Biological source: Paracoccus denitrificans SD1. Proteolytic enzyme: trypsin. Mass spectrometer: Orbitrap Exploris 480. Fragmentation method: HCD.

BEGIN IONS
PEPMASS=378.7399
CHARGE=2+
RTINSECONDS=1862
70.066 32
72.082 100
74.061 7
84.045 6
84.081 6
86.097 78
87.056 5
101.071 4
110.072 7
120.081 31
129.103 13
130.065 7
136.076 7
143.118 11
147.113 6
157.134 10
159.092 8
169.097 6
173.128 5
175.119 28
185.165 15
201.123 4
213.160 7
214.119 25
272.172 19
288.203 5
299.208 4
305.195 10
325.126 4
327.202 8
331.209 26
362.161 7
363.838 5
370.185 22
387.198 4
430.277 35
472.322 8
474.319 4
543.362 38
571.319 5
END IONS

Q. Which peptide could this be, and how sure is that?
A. {"GGVLVGVR": "98%"}

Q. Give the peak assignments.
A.
175.12  y1+ +R
331.21  y3+ +GV
430.28  y4+ +V
543.36  y5+ +L
214.12  b3+ +GGV
327.20  b4+ +L
87.06  a2+
299.21  a4+
185.17  internal VL-CO
213.16  internal VL
72.08  imm. V
86.10  imm. L/I